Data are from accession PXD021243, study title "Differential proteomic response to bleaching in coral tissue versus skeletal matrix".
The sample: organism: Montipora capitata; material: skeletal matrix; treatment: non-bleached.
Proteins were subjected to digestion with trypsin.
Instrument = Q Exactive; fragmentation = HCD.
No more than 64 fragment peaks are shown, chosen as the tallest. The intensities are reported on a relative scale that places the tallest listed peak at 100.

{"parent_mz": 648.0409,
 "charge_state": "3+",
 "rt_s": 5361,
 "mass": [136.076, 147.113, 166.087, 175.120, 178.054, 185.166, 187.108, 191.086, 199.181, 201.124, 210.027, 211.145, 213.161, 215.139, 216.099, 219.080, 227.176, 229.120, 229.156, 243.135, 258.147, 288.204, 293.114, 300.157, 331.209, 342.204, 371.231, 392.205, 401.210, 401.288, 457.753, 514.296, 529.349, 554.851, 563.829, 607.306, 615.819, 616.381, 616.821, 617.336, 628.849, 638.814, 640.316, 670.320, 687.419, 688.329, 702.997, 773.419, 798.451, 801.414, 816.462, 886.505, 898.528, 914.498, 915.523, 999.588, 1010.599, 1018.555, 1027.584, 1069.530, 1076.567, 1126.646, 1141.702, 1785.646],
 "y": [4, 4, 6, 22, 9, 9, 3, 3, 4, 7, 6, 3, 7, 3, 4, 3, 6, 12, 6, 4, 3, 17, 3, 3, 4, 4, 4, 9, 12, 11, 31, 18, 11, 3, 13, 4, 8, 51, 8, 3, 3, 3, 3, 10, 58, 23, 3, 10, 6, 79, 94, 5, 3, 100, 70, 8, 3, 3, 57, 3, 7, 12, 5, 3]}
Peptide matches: {"RVEESSILLVEASQILR": "99%"}
Formula: C84H148N24O28
Precursor error: +5.9 ppm
Share of listed intensity explained: 86%
Bonds covered: 11 of 16
Observed mass: 1941.101 Da
Stretches of unproven order: R1-S6
Fragment annotation: 175.120 is y1 | 288.204 is y2 | 401.288 is y3 | 529.349 is y4 | 616.381 is y5 | 687.419 is y6 | 816.462 is y7 | 915.523 is y8 | 1141.702 is y10 | 688.329 is b6 | 801.414 is b7 | 401.210 is b7^2 | 914.498 is b8 | 457.753 is b8^2 | 1027.584 is b9 | 514.296 is b9^2 | 1126.646 is b10 | 563.829 is b10^2 | 798.451 is y7-H2O | 1010.599 is y9-H2O | 670.320 is b6-H2O | 392.205 is b7-H2O^2 | 773.419 is a7 | 886.505 is a8 | 999.588 is a9 | 185.166 is internal LV-CO | 199.181 is internal IL-CO | 201.124 is internal SI | 213.161 is internal LV | 216.099 is internal SQ | 227.176 is internal IL | 229.120 is internal VE | 300.157 is internal VEA | 342.204 is internal LVE